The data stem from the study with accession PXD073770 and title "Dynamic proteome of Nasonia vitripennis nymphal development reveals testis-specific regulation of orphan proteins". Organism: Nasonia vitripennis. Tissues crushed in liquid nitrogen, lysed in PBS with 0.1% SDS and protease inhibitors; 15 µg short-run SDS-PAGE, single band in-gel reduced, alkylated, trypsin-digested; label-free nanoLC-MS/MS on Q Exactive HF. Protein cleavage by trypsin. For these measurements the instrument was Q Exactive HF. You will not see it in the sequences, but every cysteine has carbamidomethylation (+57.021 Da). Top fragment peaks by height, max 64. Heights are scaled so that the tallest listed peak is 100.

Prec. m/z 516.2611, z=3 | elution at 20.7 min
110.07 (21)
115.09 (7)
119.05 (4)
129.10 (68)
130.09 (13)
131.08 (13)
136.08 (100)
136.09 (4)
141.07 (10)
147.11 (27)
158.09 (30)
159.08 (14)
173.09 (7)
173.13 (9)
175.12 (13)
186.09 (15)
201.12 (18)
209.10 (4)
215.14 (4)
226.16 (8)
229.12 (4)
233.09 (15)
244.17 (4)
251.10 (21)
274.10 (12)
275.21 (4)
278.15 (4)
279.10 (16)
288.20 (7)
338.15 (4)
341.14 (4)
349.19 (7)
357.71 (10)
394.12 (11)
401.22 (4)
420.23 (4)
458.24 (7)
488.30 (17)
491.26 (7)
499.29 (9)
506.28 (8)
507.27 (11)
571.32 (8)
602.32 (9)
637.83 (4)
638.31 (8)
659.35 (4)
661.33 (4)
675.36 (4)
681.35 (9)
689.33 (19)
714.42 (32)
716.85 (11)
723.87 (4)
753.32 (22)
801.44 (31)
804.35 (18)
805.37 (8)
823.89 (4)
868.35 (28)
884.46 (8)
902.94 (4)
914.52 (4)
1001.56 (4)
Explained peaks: 129.10 -> y1-H2O; 130.09 -> y1-NH3; 147.11 -> y1; 158.09 -> a2; 186.09 -> b2; 274.10 -> int(SAD); 275.21 -> y2; 341.14 -> int(PDQ); 357.71 -> y6²⁺; 401.22 -> y7²⁺; 602.32 -> y11²⁺; 637.83 -> y12²⁺; 681.35 -> y13²⁺; 714.42 -> y6; 801.44 -> y7; 914.52 -> y8; 1001.56 -> y9
Shortlist:
1. NASADSSLSPDQVKK (99%)
Formula: C63H107N19O26
Theoretical neutral mass: 1545.7635 Da
Mass error: -1.3 ppm
Bond coverage: 9 of 14
Protein match: Protein kinase C and casein kinase substrate in neurons protein 2 (100121912, A0A7M7QVH3)
Location: 173-187
Neutral mass: 1545.761 Da
Residues whose order the peaks leave open: N1-A2, D5-S6, P10-V13
Further peaks fit a co-eluting peptide: YDDM[Oxidation]AAAMK (2+), giving 278.15 -> y2; 279.10 -> b2; 349.19 -> y3; 394.12 -> b3; 420.23 -> y4; 491.26 -> y5; 753.32 -> y7; 868.35 -> y8